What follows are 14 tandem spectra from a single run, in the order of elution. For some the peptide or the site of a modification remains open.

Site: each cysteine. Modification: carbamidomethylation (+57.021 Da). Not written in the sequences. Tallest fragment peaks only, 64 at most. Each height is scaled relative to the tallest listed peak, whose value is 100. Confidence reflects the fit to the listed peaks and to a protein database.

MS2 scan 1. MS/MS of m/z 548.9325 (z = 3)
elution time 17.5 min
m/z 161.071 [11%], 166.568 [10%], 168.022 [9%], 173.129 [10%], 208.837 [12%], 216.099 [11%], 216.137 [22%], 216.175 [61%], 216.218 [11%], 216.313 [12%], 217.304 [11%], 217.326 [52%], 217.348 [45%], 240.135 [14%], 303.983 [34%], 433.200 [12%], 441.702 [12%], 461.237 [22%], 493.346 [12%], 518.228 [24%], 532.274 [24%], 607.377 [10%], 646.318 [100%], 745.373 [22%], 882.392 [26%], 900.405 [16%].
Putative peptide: DGQKPDGTTVNAANEK
Certainty: strong, 90%
Modified residues: none
Bond coverage: 4 of 15
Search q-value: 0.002
Organism: Danio rerio
Matched peaks:
461.237 y4
532.274 y5
646.318 y6
900.405 b9
882.392 b9-H2O
441.702 b9-H2O++

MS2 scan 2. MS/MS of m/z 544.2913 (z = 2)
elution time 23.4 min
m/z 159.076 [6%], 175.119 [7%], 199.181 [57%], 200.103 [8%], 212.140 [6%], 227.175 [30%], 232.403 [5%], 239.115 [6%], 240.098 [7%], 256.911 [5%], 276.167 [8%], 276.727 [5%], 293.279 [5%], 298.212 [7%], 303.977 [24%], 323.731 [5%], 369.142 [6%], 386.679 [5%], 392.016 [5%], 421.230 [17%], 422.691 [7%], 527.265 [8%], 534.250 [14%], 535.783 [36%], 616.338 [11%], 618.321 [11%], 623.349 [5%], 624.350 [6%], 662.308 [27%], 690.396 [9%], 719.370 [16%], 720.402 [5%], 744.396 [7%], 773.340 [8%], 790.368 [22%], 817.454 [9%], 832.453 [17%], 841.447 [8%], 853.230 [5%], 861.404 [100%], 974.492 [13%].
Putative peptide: LLAQQEETR
Certainty: very strong, 99%
Modified residues: none
Bond coverage: 7 of 8
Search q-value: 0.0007
Organism: Danio rerio
Matched peaks:
175.119 y1
276.167 y2
534.250 y4
662.308 y5
790.368 y6
861.404 y7
974.492 y8
227.175 b2
298.212 b3
773.340 y6-NH3
386.679 y6-H2O++
422.691 y7-NH3++
199.181 a2
200.103 internal AQ

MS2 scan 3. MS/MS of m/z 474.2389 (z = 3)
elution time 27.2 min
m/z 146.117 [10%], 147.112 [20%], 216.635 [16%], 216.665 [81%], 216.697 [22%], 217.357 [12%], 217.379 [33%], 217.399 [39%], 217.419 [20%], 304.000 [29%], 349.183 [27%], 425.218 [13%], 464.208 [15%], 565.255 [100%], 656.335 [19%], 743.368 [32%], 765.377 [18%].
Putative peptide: EREIQSITDSSR
Certainty: strong, 90%
Modified residues: none
Bond coverage: 5 of 11
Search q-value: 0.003
Organism: Danio rerio
Matched peaks:
349.183 y3
464.208 y4
565.255 y5
765.377 y7
656.335 b5
743.368 b6

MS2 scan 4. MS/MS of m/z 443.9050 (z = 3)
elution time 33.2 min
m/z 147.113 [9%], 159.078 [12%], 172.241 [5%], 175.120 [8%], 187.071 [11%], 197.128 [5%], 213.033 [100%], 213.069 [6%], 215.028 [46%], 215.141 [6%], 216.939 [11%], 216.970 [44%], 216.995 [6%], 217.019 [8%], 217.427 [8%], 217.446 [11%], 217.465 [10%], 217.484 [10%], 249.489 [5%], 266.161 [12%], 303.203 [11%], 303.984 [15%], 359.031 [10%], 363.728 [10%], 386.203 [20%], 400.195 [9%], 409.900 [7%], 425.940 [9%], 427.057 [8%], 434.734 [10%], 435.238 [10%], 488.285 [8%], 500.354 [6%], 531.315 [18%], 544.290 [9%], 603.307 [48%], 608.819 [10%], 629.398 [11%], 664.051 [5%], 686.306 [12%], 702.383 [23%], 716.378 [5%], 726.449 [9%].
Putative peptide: LEDRDGLPTSVK
Certainty: strong, 90%
Modified residues: none
Bond coverage: 5 of 11
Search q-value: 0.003
Organism: Danio rerio
Matched peaks:
147.113 y1
531.315 y5
266.161 y5++
544.290 y10++
608.819 y11++
686.306 b6
400.195 b7++
215.141 a2

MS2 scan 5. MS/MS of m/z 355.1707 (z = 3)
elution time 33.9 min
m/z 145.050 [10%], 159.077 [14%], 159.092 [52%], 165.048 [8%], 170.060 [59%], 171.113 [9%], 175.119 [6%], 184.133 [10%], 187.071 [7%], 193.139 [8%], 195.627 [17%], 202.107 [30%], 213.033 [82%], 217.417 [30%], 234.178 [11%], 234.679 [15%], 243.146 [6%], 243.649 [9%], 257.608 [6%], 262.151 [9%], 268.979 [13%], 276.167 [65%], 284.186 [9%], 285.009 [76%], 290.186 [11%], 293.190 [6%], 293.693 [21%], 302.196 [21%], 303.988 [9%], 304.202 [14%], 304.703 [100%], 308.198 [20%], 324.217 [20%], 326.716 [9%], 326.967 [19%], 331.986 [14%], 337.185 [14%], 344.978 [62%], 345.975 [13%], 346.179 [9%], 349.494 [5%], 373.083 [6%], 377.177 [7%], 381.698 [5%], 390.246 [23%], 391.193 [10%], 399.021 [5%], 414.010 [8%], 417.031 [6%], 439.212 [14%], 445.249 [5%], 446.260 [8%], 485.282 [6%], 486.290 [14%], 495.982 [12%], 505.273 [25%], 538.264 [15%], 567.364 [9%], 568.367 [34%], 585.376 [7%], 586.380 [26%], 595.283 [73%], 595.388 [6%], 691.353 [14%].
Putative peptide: WDAWDSRK
Certainty: strong, 90%
Modified residues: none
Bond coverage: 5 of 7
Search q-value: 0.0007
Organism: Danio rerio
Matched peaks:
390.246 y3
195.627 y3++
505.273 y4
691.353 y5
346.179 y5++
381.698 y6++
439.212 y7++
349.494 parent-NH3+++
159.092 immonium W

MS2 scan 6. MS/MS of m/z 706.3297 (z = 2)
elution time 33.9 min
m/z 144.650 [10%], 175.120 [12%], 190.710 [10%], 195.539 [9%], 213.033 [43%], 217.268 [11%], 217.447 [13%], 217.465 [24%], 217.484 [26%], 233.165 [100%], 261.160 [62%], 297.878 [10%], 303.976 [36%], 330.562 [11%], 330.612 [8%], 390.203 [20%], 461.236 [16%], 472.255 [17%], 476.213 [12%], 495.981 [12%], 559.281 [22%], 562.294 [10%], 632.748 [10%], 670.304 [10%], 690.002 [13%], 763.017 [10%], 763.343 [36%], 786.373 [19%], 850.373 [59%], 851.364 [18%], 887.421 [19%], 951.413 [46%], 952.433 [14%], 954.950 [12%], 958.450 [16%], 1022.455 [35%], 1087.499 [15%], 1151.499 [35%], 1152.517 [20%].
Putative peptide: FLEATSGM[+15.9949]SPAER
Certainty: very strong, 99%
Modified residues: oxidation on M8
Bond coverage: 8 of 12
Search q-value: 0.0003
Organism: Danio rerio
Matched peaks:
175.120 y1
472.255 y4
559.281 y5
763.343 y7
850.373 y8
951.413 y9
476.213 y9++
1022.455 y10
1151.499 y11
261.160 b2
390.203 b3
461.236 b4
562.294 b5
786.373 y8-CH4SO
887.421 y9-CH4SO
1087.499 y11-CH4SO
233.165 a2

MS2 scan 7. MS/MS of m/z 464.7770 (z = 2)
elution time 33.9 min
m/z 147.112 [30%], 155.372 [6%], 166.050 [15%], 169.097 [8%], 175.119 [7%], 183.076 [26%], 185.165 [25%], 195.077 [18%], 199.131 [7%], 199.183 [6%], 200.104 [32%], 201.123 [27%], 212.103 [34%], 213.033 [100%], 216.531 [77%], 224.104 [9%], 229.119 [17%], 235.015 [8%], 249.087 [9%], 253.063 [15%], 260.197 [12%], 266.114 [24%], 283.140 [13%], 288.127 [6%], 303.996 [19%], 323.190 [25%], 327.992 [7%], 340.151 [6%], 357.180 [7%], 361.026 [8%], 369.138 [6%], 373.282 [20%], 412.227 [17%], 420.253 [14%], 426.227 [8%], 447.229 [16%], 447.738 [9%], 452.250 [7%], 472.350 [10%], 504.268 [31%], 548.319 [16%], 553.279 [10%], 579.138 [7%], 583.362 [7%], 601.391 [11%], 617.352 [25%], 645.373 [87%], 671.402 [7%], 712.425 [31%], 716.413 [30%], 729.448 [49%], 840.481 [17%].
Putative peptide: AQQEVLLK
Certainty: very strong, 99%
Modified residues: none
Bond coverage: 6 of 7
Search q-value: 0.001
Organism: Danio rerio
Matched peaks:
147.112 y1
260.197 y2
373.282 y3
472.350 y4
601.391 y5
729.448 y6
200.104 b2
712.425 y6-NH3
840.481 y7-NH3
420.253 y7-H2O++
183.076 b2-NH3
357.180 internal QEV

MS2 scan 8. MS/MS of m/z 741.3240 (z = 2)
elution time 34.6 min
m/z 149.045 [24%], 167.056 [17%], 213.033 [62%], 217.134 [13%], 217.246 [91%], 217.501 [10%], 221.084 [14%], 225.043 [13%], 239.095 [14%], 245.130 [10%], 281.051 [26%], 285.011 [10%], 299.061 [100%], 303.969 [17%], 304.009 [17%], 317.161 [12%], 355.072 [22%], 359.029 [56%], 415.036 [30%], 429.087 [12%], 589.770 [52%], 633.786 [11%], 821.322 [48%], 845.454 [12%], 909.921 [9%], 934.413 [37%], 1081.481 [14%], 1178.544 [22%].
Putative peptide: ESSPFINNTDDDK
Certainty: strong, 90%
Modified residues: none
Bond coverage: 4 of 12
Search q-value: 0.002
Organism: Danio rerio
Matched peaks:
821.322 y7
934.413 y8
1081.481 y9
1178.544 y10
589.770 y10++

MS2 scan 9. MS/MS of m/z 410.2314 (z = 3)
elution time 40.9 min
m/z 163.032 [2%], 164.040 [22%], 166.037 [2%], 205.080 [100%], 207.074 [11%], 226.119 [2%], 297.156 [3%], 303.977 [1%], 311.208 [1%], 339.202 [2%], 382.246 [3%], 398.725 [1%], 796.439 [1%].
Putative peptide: YGVITNVHVAR
Certainty: weak, 60%
Matched peaks:
796.439 y7
398.725 y7++

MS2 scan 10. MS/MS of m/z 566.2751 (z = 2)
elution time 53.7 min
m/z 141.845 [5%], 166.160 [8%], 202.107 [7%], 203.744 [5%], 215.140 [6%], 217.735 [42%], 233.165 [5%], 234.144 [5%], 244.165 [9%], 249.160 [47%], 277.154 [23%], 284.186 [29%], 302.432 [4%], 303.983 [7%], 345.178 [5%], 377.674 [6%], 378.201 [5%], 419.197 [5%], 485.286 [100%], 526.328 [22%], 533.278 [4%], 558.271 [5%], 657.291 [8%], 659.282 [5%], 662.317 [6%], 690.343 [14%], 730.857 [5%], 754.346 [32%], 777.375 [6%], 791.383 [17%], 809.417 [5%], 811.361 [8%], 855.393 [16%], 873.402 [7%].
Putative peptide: YLTPFM[+15.9949]ESK
Certainty: very strong, 98%
Modified residues: oxidation on M6
Bond coverage: 4 of 8
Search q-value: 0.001
Organism: Danio rerio
Matched peaks:
234.144 y2
657.291 y5
754.346 y6
377.674 y6++
855.393 y7
277.154 b2
378.201 b3
345.178 y3-H2O
690.343 y6-CH4SO
419.197 y7-H2O++
249.160 a2

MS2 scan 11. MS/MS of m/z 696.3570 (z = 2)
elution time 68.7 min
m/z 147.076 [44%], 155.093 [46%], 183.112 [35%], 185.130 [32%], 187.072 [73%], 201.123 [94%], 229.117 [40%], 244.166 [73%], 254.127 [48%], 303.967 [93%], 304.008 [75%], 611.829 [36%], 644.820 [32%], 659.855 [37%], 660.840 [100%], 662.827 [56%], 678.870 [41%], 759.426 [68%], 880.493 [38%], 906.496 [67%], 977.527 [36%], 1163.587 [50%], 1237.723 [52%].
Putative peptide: EVGEAFTVLSDPK
Certainty: strong, 90%
Modified residues: none
Bond coverage: 5 of 12
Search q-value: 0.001
Organism: Danio rerio
Matched peaks:
244.166 y2
759.426 y7
906.496 y8
977.527 y9
1163.587 y11
229.117 b2
201.123 a2

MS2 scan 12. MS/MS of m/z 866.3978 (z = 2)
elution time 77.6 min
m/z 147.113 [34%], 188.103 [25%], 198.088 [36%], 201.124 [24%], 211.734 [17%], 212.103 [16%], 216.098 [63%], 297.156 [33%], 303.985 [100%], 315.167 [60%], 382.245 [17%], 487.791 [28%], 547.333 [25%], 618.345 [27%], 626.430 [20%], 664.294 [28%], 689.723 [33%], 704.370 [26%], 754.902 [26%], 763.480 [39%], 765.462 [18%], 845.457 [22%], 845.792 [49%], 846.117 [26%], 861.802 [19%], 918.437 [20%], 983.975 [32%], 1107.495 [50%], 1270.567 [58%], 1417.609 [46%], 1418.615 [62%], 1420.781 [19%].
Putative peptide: NTVFYNTDLWEDSK
Certainty: strong, 90%
Modified residues: none
Bond coverage: 6 of 13
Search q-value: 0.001
Organism: Danio rerio
Matched peaks:
147.113 y1
664.294 y5
1107.495 y9
1270.567 y10
216.098 b2
315.167 b3
198.088 b2-H2O
297.156 b3-H2O
188.103 a2

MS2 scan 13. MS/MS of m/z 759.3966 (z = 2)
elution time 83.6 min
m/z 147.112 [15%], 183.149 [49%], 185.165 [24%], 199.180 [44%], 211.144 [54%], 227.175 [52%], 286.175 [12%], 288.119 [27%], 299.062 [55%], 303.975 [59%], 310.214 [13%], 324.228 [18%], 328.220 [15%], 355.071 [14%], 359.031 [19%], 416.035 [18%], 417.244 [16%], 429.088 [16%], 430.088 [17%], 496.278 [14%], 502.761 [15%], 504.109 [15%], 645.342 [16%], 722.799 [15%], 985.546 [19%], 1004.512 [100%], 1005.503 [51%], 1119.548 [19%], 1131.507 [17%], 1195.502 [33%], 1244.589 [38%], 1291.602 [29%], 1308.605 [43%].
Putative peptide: LLTADPFDLDAQAK
Certainty: strong, 90%
Modified residues: none
Bond coverage: 6 of 13
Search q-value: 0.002
Organism: Danio rerio
Matched peaks:
147.112 y1
417.244 y4
1004.512 y9
502.761 y9++
1119.548 y10
1291.602 y12
227.175 b2
328.220 b3
310.214 b3-H2O
496.278 b5-H2O
199.180 a2
286.175 internal LTA
288.119 internal TAD

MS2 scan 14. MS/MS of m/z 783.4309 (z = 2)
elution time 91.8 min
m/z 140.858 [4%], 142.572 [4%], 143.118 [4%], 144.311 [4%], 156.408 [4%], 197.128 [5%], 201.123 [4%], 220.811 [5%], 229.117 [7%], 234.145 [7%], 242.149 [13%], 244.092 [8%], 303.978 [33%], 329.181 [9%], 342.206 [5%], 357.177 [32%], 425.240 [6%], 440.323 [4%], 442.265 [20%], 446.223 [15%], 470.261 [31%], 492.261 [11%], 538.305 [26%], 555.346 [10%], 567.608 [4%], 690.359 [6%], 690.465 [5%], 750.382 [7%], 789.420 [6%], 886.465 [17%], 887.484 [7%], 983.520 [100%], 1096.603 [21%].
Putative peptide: LDAGILPPPFVPDSK
Certainty: very strong, 99%
Modified residues: none
Bond coverage: 8 of 14
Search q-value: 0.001
Organism: Danio rerio
Matched peaks:
234.145 y2
446.223 y4
789.420 y7
886.465 y8
983.520 y9
492.261 y9++
1096.603 y10
229.117 b2
357.177 b4
470.261 b5
201.123 a2
329.181 a4
442.265 a5
197.128 internal VP
242.149 internal AGI
244.092 internal DAG
538.305 internal PPPFV

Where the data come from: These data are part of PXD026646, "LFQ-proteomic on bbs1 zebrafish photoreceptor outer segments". The biological source of the sample is Danio rerio. Study of the role of Bbs1/BBSome in zebrafish photoreceptor outer segment protein composition. Outer segments were mechanically isolated and sucrose-gradient enriched from adult (5 month) zygotic bbs1 mutants and wild-type sibling controls (4 pooled samples each) and analysed by label-free quantitative proteomics. Experimental condition: material: photoreceptor outer segments (retina); genotype: wild type sibling; time: adult, 5 months; extract: sucrose gradient enriched outer segments. Digestion of the proteins employed trypsin. Instrument = Q Exactive HF; fragmentation = HCD.